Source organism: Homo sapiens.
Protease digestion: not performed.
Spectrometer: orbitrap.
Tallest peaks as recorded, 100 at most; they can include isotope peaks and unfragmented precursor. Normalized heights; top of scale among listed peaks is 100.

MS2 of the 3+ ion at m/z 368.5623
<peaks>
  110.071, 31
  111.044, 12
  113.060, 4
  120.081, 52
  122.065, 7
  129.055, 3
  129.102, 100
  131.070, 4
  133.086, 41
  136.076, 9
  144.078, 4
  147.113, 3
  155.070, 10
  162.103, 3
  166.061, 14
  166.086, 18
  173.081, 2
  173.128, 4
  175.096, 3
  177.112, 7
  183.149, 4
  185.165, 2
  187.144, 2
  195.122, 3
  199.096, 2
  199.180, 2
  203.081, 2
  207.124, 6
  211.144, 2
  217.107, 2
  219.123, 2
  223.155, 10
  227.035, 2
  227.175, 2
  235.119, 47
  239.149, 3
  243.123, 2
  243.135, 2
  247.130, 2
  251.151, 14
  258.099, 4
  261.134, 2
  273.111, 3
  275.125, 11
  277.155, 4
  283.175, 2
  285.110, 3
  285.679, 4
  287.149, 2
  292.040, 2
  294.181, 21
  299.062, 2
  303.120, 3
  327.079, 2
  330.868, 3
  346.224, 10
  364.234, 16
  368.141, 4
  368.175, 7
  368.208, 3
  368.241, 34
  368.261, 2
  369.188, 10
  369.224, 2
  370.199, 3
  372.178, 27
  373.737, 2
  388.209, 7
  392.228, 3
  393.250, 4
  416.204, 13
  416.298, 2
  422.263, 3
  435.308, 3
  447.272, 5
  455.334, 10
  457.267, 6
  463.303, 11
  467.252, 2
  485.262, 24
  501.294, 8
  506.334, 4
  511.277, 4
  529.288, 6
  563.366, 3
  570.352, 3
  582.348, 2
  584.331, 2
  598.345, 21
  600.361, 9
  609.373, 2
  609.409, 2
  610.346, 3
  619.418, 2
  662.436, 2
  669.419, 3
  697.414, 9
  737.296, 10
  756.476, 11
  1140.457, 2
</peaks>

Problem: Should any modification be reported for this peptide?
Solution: No, none to report.

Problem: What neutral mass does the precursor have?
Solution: (m/z − 1.00728) × 3 = 1102.665 Da.

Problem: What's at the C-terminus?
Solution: F, phenylalanine.

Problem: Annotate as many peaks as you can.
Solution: 166.086 (y1); 294.181 (y2); 393.250 (y3); 506.334 (y4); 619.418 (y5); 756.476 (y6); 447.272 (y7^2); 330.868 (y8^3); 211.144 (b2); 485.262 (b4); 243.135 (b4^2); 598.345 (b5); 277.155 (y2-NH3); 467.252 (b4-H2O); 183.149 (a2); 457.267 (a4); 570.352 (a5); 364.234 (HII internal); 372.178 (PHH internal); 388.209 (HHI internal); 463.303 (HIIV internal); 501.294 (HHII internal); 697.414 (PHHIIV internal); 110.071 (immonium H); 120.081 (immonium F)

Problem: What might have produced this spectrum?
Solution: {"IPHHIIVKF": 0.99}